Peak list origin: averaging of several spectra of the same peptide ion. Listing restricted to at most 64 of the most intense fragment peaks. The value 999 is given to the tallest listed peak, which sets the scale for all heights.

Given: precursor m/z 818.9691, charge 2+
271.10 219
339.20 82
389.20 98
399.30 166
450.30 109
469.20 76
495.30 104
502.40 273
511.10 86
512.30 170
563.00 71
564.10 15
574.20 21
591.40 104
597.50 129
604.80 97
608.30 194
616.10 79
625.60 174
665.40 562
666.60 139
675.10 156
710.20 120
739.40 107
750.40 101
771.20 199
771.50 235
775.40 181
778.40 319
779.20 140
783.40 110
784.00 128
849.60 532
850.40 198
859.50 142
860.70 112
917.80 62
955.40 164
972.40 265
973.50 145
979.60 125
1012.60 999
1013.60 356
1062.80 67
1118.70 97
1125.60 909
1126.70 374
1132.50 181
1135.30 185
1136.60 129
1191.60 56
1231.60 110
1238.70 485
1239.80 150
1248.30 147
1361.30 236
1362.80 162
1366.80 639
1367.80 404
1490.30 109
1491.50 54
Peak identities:
- 271.10: b3
- 389.20: y3
- 399.30: b4
- 495.30: b5-NH3
- 502.40: y4
- 512.30: b5
- 597.50: a6
- 608.30: b6-NH3
- 625.60: b6
- 665.40: y5
- 666.60: y5 iso1
- 771.50: b7-NH3
- 778.40: y6
- 849.60: y7
- 850.40: y7 iso1
- 859.50: b8
- 955.40: b9-NH3
- 972.40: b9
- 973.50: b9 iso1
- 1012.60: y8
- 1013.60: y8 iso1
- 1118.70: b10-NH3
- 1125.60: y9
- 1126.70: y9 iso1
- 1231.60: b11-NH3
- 1238.70: y10
- 1239.80: y10 iso1
- 1366.80: y11
- 1367.80: y11 iso1
Suggested sequence: NGVQILYAIYLLEK
Confidence: high, 99%
Modified residues: none; Chemical formula: C78H125N17O21; Protein: Uncharacterized helicase C694.02 (SPAC694.02, Q9P7T8); Protein positions: 51-64

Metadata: The sample was obtained from Schizosaccharomyces pombe. Fragmentation type: CID. MS2 resolution: low (0.5 m/z tolerance).